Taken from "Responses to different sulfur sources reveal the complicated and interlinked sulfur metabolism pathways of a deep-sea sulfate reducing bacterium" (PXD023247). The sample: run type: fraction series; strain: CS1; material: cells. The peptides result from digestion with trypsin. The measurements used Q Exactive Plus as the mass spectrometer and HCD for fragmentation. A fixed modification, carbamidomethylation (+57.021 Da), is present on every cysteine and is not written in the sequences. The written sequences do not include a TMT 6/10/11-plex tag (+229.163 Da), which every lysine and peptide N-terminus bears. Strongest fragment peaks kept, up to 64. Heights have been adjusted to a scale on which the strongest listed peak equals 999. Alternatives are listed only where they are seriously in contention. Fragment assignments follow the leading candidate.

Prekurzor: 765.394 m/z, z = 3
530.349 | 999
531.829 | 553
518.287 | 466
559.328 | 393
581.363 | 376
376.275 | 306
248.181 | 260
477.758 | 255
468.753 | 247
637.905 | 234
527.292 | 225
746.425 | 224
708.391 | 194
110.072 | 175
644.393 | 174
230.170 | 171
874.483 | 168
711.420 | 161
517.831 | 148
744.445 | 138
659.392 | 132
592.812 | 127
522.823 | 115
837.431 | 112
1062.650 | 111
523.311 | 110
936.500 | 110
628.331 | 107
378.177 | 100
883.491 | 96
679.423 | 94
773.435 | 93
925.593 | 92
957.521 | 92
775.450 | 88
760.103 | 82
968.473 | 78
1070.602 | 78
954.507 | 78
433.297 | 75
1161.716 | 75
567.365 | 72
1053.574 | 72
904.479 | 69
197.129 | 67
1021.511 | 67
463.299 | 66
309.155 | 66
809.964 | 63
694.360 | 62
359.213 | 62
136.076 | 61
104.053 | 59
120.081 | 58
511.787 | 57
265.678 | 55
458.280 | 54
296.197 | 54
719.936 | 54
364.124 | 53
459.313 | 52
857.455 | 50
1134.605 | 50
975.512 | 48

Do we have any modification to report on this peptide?
Yes. Modification entry: oxidation on M16.

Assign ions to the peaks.
b3: 559.328
y1: 376.275
y4: 708.391
y4-CH4SO: 644.393
whole tag: 230.170
y5: 837.431
y2: 523.311
b7-H2O: 936.500
y5-CH4SO: 773.435
y6: 968.473
b7: 954.507
b8: 1053.574
y6-CH4SO: 904.479
imm M: 104.053
b2: 458.280
y2-CH4SO: 459.313
y7-CH4SO: 975.512

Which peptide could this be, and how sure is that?
DITPPNSVMAAMEGQM[Oxidation]K (0.99)